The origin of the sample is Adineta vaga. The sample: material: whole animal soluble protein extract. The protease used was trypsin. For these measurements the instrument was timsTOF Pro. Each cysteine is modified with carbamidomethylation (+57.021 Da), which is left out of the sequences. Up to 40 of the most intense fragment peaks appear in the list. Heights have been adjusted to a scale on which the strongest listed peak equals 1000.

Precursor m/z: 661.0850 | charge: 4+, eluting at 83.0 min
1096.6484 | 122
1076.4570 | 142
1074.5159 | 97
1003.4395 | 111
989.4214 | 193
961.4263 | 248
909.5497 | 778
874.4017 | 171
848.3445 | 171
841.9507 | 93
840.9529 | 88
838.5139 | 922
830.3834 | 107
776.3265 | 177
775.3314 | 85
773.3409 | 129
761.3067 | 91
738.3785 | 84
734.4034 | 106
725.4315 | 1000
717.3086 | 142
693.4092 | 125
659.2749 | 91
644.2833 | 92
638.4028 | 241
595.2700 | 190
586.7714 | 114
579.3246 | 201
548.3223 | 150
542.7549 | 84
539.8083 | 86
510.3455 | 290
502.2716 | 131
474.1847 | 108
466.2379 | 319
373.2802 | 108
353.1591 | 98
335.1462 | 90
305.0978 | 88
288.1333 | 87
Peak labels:
- y6, 725.4315
- y7, 838.5139
- y8, 909.5497
- int LSQH, 466.2379
- y4, 510.3455
- b9, 961.4263
- y5, 638.4028
- b11 2+, 595.2700
- y9 2+, 548.3223
- b11-NH3 2+, 586.7714
- y3, 373.2802
- b8, 830.3834
- int SQH, 353.1591
- b10, 1074.5159
- int SQH-H2O, 335.1462
- y14 2+, 840.9529
- y9-NH3 2+, 539.8083
Best hit: LSDVDKDGMLDIDEWALSQHLIK
Estimated probability: 99%
Next best: none found
Modified residues: none | Precursor mass error: +0.1 ppm | Share of listed intensity explained: 64% | Bond coverage: 11 of 22 | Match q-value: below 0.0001 | Neutral mass: 2640.311 Da | Stretches of unproven order: L1-G8, I12-E14, L21-K23